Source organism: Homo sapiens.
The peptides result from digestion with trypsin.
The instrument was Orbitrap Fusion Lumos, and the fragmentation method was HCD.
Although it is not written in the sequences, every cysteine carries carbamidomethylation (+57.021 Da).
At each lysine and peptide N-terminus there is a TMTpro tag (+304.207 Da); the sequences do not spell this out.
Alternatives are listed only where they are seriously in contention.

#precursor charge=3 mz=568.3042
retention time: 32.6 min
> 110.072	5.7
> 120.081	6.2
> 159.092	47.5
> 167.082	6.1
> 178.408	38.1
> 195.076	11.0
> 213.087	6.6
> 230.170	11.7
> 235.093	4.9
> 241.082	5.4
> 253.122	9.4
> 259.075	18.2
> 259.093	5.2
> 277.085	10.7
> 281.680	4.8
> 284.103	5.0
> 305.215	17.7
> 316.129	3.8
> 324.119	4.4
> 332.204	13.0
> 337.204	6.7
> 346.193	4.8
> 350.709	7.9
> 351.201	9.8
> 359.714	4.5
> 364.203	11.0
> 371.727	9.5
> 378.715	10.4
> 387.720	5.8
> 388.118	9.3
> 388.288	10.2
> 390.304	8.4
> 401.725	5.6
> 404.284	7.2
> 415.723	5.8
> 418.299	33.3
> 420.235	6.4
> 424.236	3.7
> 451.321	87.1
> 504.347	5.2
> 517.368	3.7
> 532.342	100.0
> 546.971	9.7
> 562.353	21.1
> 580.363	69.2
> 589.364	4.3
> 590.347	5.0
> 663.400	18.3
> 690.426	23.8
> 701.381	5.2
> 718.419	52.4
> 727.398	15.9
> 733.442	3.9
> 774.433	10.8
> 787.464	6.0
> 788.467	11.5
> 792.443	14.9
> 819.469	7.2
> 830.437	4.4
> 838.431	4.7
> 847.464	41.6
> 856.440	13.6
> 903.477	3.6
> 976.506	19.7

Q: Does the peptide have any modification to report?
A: Yes. On the peptide: oxidation on M6.

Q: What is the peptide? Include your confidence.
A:
1. LNWEEM(ox)EK	99%

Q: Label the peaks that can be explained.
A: 532.342 [b2], 451.321 [y1], 580.363 [y2], 718.419 [b3], 159.092 [Imm-W], 847.464 [b4], 418.299 [b1], 690.426 [a3], 562.353 [y2-18], 976.506 [b5], 663.400 [y3-64], 259.075 [internal-EM(ox)-18], 305.215 [intact tag], 727.398 [y3], 792.443 [y4-64], 856.440 [y4], 332.204 [y3-64^2+], 364.203 [y3^2+], 277.085 [internal-EM(ox)], 546.971 [precursor-64^3+], 390.304 [a1], 819.469 [a4], 241.082 [internal-EE-18], 504.347 [a2], 259.093 [internal-EE], 281.680 [y2-18^2+], 838.431 [y4-18], 830.437 [b4-17], 316.129 [internal-WE]

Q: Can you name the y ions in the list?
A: y1, y2, y3 and y4.